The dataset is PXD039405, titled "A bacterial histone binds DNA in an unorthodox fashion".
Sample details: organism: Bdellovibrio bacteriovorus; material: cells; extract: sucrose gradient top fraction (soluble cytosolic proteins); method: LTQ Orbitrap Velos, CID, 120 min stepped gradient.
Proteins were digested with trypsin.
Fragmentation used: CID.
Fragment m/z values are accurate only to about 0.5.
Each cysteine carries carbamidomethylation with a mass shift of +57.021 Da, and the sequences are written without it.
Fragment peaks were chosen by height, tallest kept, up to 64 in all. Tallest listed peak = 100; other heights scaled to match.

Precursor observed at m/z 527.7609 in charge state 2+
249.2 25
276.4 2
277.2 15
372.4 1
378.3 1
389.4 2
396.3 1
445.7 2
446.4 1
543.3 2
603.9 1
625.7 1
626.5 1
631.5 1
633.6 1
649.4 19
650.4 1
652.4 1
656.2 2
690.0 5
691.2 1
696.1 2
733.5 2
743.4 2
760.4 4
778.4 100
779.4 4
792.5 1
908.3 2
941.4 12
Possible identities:
1. LYEMEIEK (99%)
Mods: none
Molecular formula: C47H75N9O16S
Monoisotopic mass: 1053.5052 Da
Precursor error: +1.9 ppm
Cleavages seen: 5 of 7
Protein match: Peptide chain release factor 2 (prfB, A0A1Z3N9J7)
Protein's organism: Bdellovibrio bacteriovorus
Precursor neutral mass: 1053.507 Da
Ion assignments:
249.2 25 a2
276.4 2 ?
277.2 15 b2
372.4 1 ?
378.3 1 ?
389.4 2 y3
396.3 1 ?
445.7 2 ?
446.4 1 ?
543.3 2 ?
603.9 1 ?
625.7 1 ?
626.5 1 ?
631.5 1 ?
633.6 1 ?
649.4 19 y5
650.4 1 y5 M+1
652.4 1 ?
656.2 2 ?
690.0 5 ?
691.2 1 ?
696.1 2 ?
733.5 2 ?
743.4 2 ?
760.4 4 y6-H2O
778.4 100 y6
779.4 4 b6
792.5 1 ?
908.3 2 ?
941.4 12 y7